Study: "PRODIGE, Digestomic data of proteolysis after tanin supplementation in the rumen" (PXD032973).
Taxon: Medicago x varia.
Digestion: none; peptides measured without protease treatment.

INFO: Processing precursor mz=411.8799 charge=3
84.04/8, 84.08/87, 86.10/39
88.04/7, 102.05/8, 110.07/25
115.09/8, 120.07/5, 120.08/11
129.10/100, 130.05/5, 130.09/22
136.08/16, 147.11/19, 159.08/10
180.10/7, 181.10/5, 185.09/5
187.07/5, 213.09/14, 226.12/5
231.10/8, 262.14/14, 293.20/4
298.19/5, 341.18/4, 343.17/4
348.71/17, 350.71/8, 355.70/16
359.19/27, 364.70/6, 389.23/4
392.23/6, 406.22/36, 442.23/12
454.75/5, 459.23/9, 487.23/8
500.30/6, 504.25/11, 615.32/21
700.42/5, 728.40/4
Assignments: 147.11 = y_1 | 262.14 = y_2 | 359.19 = y_3 | 180.10 = y_3++ | 187.07 = b_2 | 343.17 = b_3 | 487.23 = b_5 | 615.32 = b_6 | 728.40 = b_7 | 364.70 = b_7++ | 129.10 = y_1-H2O | 130.09 = y_1-NH3 | 341.18 = y_3-H2O | 442.23 = y_4-CH4SO | 355.70 = b_7-H2O++ | 88.04 = a_1 | 159.08 = a_2 | 459.23 = a_5 | 84.08 = immonium K-NH3 | 86.10 = immonium L/I
Sequences that fit: {"DARGSKLM[Oxidation]PDK": 0.99}
PTMs: oxidation on M8; Elemental formula: C50H88N16O18S; Neutral mass: 1232.618 Da; Residues whose order the peaks leave open: D1-A2, G4-S5